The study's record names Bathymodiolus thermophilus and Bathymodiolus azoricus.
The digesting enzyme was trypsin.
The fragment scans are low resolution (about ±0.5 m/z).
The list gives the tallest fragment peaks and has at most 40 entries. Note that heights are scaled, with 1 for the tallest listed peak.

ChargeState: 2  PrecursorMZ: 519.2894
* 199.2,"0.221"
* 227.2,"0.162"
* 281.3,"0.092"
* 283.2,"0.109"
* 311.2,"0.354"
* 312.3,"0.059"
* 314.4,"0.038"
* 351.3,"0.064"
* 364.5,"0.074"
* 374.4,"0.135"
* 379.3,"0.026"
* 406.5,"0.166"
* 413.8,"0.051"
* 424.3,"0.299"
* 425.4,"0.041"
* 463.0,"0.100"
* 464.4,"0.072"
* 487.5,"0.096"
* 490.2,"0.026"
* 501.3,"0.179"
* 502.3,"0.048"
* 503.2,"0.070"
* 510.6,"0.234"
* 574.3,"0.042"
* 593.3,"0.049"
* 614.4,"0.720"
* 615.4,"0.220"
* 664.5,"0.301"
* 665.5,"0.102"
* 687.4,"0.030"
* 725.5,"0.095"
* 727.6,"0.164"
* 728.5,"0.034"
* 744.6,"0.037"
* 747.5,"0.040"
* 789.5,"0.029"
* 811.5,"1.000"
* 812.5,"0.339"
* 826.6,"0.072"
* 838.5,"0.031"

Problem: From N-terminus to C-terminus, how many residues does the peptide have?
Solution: 9 amino acid residues.

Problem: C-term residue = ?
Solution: Lysine, i.e. K.

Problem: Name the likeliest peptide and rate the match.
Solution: LIM[Oxidation]AELGFK
Confidence: high, 99%
Other contenders: none

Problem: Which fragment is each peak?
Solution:
| m/z | ion |
|---|---|
| 351.3 | y3 +GFK |
| 464.4 | y4 +L |
| 593.3 | y5 +E |
| 664.5 | y6 +A |
| 811.5 | y7 +M[Oxidation] |
| 406.5 | y7^2+ |
| 463.0 | y8^2+ +I |
| 227.2 | b2 +LI |
| 374.4 | b3 +M[Oxidation] |
| 574.3 | b5 +AE |
| 687.4 | b6 +L |
| 744.6 | b7 +G |
| 199.2 | a2 |
| 510.6 | precursor-H2O^2+ |
| 665.5 | y6 13C |
| 812.5 | y7 13C |

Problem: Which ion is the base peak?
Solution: At m/z 811.5: y7, corresponding to the last 7 residues (MAELGFK), charge 1+.

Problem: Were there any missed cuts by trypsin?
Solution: The peptide contains none.

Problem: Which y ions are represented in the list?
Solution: y3, y4, y5, y6, y7 and y8.